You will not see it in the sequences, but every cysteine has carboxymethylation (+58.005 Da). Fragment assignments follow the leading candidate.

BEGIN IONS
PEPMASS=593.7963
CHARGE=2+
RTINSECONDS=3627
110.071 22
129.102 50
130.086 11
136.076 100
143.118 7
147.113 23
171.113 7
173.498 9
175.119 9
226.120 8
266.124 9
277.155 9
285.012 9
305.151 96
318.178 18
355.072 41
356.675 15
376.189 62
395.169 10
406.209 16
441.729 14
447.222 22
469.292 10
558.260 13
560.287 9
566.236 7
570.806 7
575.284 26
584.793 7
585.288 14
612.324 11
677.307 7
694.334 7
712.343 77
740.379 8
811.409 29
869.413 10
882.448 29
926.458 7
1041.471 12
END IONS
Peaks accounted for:
m/z 110.071: imm. H
m/z 129.102: y1-18
m/z 130.086: y1-17
m/z 136.076: imm. Y
m/z 143.118: int. AV-28
m/z 147.113: y1
m/z 171.113: int. AV
m/z 266.124: int. HQ
m/z 277.155: a2
m/z 305.151: b2
m/z 318.178: y3
m/z 356.675: y6^2
m/z 376.189: b3
m/z 395.169: int. HQE
m/z 406.209: y7^2
m/z 441.729: y8^2
m/z 447.222: y4
m/z 558.260: y5-17
m/z 575.284: y5
m/z 584.793: p-18^2
m/z 585.288: p-17^2
m/z 612.324: b5
m/z 694.334: y6-18
m/z 712.343: y6
m/z 740.379: b6
m/z 811.409: y7
m/z 869.413: b7
m/z 882.448: y8
Proposed peptide: (+27.99)-LYAVHQEGNK
Probability correct: 0.90
Mods: formylation on the N-terminus
Molecular formula: C52H79N15O17
Precursor error: +0.2 ppm
Matched intensity: 84%
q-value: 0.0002
From protein: T-complex protein 1 subunit theta (CCT8, P50990)
Location: 467-476
Observed mass: 1185.578 Da

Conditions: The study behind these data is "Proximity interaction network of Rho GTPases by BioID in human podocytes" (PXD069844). The sample was obtained from Homo sapiens. Sample conditions: material: immortalized podocytes, streptavidin pulldown; treatment: BioID bait Cdc42; genotype: wild type. For digestion, trypsin was used. Instrument of acquisition: Orbitrap Fusion.